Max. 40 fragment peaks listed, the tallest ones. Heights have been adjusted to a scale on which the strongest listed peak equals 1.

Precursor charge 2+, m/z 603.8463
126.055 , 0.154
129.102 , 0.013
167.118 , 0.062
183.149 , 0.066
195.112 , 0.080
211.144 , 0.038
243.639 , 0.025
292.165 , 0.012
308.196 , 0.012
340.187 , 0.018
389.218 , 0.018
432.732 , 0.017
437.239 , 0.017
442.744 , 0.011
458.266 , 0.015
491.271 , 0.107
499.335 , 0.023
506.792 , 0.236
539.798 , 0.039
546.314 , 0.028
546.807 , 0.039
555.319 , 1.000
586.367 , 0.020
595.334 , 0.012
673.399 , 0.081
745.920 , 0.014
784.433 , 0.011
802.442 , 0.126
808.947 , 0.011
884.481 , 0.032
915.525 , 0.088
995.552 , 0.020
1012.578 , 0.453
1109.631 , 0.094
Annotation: 129.102: y1-H2O; 167.118: a2; 183.149: int(PL-CO); 195.112: b2; 211.144: int(PL); 292.165: b3; 308.196: int(PPL); 340.187: int(PLE); 437.239: int(PPLE); 458.266: y8^2; 499.335: y4; 506.792: y9^2; 546.314: y10-H2O^2; 546.807: y10-NH3^2; 555.319: y10^2; 586.367: y5; 595.334: parent-NH3^2; 673.399: y6; 784.433: y7-H2O; 802.442: y7; 915.525: y8; 995.552: y9-NH3; 1012.578: y9; 1109.631: y10
Potential peptides:
1. PPPLESSPRVK	99%
Modifications: none
Formula: C54H91N15O16
Theoretical neutral mass: 1205.6768 Da
Precursor error: +1.0 ppm
Backbone bonds with an ion: 7 of 10
Observed mass: 1205.678 Da

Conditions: Proteins were digested with trypsin. Recorded with HCD fragmentation (instrument: Orbitrap Exploris 480).